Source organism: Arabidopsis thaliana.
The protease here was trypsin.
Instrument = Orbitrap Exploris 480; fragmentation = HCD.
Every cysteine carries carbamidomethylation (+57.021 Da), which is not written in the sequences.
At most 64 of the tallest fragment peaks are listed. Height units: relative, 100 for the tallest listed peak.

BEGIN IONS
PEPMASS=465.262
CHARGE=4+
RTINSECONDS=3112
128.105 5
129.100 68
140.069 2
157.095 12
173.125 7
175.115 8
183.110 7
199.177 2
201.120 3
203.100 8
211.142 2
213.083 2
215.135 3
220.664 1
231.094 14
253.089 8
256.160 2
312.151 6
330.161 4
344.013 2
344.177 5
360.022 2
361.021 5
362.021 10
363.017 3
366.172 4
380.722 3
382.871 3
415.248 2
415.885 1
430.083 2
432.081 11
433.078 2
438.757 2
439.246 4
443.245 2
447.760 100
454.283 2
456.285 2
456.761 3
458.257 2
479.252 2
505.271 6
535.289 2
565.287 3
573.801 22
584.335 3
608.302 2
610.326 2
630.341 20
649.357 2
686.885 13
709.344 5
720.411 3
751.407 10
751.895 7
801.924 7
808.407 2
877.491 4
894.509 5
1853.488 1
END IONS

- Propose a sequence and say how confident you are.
  GVVTEIIHDPGRGAPLAR (very strong, 99%)

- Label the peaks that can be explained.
  y1 = 175.12, y4 = 456.29, y6 = 584.34, y9 = 894.51, y9++ = 447.76, y10++ = 505.27, y11++ = 573.80, y11+++ = 382.87, y12++ = 630.34, y13++ = 686.89, y13+++ = 458.26, y14++ = 751.41, y15++ = 801.92, b2 = 157.10, b3 = 256.16, y9-NH3 = 877.49, y9-NH3++ = 439.25, y11-NH3++ = 565.29, a2 = 129.10, int. VT-CO = 173.13, int. VT-H2O = 183.11, int. VT = 201.12, int. TE-CO = 203.10, int. PL = 211.14, int. DP = 213.08, int. TE = 231.09, int. HD = 253.09, int. VTE-H2O = 312.15, int. VTE = 330.16, int. TEI = 344.18, int. IHD = 366.17, int. VTEI = 443.25, int. IIHD = 479.25

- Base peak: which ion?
  The ion y9++ accounts for m/z 447.760: the last 9 residues (PGRGAPLAR), charge 2+.